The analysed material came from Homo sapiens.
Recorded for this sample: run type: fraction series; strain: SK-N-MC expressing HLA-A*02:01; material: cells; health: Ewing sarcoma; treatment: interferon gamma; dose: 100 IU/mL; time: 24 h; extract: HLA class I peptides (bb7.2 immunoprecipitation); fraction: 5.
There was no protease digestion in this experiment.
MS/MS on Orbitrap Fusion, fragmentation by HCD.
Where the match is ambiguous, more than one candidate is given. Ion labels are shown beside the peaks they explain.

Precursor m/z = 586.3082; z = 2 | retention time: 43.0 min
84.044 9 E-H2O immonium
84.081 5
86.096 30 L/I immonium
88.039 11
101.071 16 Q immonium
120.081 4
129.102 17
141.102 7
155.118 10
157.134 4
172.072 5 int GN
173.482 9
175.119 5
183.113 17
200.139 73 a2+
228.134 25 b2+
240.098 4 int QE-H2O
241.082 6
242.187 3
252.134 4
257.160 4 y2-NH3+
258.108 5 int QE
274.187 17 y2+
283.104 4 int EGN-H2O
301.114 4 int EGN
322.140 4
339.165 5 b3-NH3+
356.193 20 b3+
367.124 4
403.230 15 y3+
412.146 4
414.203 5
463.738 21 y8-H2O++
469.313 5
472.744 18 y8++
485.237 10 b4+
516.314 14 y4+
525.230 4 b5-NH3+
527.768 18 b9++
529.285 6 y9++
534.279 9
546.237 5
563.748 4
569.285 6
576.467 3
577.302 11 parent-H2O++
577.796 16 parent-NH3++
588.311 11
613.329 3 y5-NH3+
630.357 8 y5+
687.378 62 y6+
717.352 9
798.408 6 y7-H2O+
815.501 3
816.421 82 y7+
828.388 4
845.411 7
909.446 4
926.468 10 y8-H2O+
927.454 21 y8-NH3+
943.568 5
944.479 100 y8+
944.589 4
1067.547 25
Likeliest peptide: NLQEGNLERV, probability 0.99
PTMs: none | Precursor mass error: +2.2 ppm | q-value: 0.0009 | Protein's organism: Homo sapiens | Observed mass: 1170.602 Da | Order not shown by the fragments: none